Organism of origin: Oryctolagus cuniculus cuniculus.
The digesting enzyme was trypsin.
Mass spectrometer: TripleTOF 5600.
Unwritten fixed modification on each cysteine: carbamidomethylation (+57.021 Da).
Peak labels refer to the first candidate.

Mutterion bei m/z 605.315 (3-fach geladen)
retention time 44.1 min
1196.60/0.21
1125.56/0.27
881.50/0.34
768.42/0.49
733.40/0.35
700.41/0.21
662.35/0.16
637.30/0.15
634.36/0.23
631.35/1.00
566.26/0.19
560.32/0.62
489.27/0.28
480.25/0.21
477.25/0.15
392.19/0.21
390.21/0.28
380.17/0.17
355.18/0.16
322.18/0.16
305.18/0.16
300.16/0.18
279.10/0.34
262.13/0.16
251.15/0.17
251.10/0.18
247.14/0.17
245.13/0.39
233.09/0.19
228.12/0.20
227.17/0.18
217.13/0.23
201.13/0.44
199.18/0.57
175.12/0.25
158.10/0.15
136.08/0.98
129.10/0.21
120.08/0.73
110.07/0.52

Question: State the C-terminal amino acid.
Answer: Arginine [R].

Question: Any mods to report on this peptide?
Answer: No modification to report.

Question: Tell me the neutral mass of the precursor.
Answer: Neutral mass = 3 × (m/z − 1.00728) = 1812.923 Da.

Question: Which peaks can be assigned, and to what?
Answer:
- 175.12: y(1) +R
- 390.21: y(4) +GAS
- 489.27: y(5) +V
- 560.32: y(6) +A
- 631.35: y(7) +A
- 768.42: y(8) +H
- 881.50: y(9) +L
- 1125.56: y(11) +DE
- 1196.60: y(12) +A
- 227.17: b(2) +LL
- 245.13: y(2)-NH3
- 199.18: a(2)
- 251.10: YD-CO internal
- 251.15: LH internal
- 279.10: YD internal
- 300.16: DLA internal
- 322.18: LHA internal
- 110.07: imm(H)
- 136.08: imm(Y)

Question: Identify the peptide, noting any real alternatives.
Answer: LLYDLADELHAAVGASR
Conf.: fairly high, 90%

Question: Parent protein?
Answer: Electron transfer flavoprotein subunit alpha, mitochondrial (ETFA, A0A5F9CIA0), residues 233 to 249.